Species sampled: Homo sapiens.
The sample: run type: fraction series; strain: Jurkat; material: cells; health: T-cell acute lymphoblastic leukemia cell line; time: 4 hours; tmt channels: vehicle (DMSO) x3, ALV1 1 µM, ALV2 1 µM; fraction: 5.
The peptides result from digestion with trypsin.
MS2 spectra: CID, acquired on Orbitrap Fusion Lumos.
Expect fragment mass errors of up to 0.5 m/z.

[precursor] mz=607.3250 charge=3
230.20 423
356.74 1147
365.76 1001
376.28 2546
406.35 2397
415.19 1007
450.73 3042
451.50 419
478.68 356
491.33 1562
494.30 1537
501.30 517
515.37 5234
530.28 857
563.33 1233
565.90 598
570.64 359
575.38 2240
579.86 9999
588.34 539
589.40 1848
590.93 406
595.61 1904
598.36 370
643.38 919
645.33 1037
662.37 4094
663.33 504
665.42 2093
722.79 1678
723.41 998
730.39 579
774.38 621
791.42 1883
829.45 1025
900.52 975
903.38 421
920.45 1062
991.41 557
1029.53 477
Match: [TMT6plex]-YHISVAEEGNDK[TMT6plex]
ID confidence: confident
Close rivals: none
Elemental formula: C74[13C]8H128N18[15N]2O26
Theoretical neutral mass: 1818.9518 Da
Error: +0.8 ppm
Cleavages seen: 9 of 11
Species: Homo sapiens
Neutral mass: 1818.953 Da
Order not shown by the fragments: Y1-H2, G9-N10
Explained peaks:
b4++	365.76
y1	376.28
b5++	415.19
b6++	450.73
y2	491.33
b7++	515.37
b2	530.28
b8++	579.86
y3-NH3	588.34
y9++	589.40
b3	643.38
y4-NH3	645.33
y4	662.37
y4 M+1	663.33
b10++	665.42
b11++	722.79
b4	730.39
y5-NH3	774.38
y5	791.42
b5	829.45
b6	900.52
y6-NH3	903.38
y6	920.45
y7	991.41
b7	1029.53